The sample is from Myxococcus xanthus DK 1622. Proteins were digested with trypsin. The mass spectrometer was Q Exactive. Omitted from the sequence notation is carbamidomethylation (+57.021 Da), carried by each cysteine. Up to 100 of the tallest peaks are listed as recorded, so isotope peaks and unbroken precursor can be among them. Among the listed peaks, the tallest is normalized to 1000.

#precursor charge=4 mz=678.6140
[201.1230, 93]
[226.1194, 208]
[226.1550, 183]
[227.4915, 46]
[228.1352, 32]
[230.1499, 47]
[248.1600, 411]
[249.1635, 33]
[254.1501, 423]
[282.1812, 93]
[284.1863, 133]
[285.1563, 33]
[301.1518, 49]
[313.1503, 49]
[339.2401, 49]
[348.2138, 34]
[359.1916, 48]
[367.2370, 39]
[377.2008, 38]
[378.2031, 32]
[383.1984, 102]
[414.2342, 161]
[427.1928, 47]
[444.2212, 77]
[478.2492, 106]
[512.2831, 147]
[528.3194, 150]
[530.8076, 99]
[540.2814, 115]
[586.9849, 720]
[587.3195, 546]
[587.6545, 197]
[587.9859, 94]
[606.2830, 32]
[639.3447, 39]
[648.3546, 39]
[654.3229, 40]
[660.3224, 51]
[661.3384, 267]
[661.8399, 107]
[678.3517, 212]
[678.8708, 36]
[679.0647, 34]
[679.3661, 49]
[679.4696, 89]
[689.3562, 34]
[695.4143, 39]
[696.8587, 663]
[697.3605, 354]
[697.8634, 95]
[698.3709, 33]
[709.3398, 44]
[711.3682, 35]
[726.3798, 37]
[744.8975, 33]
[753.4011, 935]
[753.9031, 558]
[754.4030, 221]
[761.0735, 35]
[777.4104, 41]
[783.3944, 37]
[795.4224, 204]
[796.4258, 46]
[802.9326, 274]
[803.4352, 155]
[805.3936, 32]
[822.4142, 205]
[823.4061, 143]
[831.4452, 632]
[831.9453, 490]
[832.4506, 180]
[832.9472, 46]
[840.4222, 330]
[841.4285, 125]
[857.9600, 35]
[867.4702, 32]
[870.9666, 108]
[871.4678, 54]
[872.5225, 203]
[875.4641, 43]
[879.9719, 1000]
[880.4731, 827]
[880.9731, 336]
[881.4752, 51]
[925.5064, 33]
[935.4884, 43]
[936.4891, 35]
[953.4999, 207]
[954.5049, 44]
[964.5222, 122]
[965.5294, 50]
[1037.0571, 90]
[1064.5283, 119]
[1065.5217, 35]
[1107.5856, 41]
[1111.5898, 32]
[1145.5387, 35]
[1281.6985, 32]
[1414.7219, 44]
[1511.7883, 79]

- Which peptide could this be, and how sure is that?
  LSVNPQSGGLPGVLATRPGDFGLTETK, probability 99%

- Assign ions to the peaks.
  201.1230 = b2, 226.1194 = int PQ, 228.1352 = int GGL, 230.1499 = y2-H2O, 248.1600 = y2, 249.1635 = y2 iso1, 254.1501 = int PGV, 282.1812 = b3-H2O, 301.1518 = int SVN, 313.1503 = int PQS, 359.1916 = y3-H2O, 377.2008 = y3, 414.2342 = b4, 427.1928 = int NPQS, 478.2492 = y4, 586.9849 = y17(3+), 587.3195 = y17(3+) iso1, 587.6545 = y17(3+) iso2, 587.9859 = y17(3+) iso3, 639.3447 = b6, 648.3546 = y6, 661.3384 = y12(2+), 661.8399 = y12(2+) iso1, 696.8587 = y13(2+), 697.3605 = y13(2+) iso1, 697.8634 = y13(2+) iso2, 698.3709 = y13(2+) iso3, 726.3798 = b7, 753.4011 = y14(2+), 753.9031 = y14(2+) iso1, 754.4030 = y14(2+) iso2, 777.4104 = y7-H2O, 783.3944 = b8, 795.4224 = y7, 796.4258 = y7 iso1, 802.9326 = y15(2+), 803.4352 = y15(2+) iso1, 822.4142 = b9-H2O, 831.4452 = y16(2+), 831.9453 = y16(2+) iso1, 832.4506 = y16(2+) iso2, 832.9472 = y16(2+) iso3, 840.4222 = b9, 841.4285 = b9 iso1, 870.9666 = y17-H2O(2+), 871.4678 = y17-H2O(2+) iso1, 879.9719 = y17(2+), 880.4731 = y17(2+) iso1, 880.9731 = y17(2+) iso2, 881.4752 = y17(2+) iso3, 925.5064 = a10, 935.4884 = b10-H2O, 936.4891 = b10-H2O iso1, 953.4999 = b10, 954.5049 = b10 iso1, 1037.0571 = y21(2+), 1064.5283 = y10, 1107.5856 = b12

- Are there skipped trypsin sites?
  No site was missed.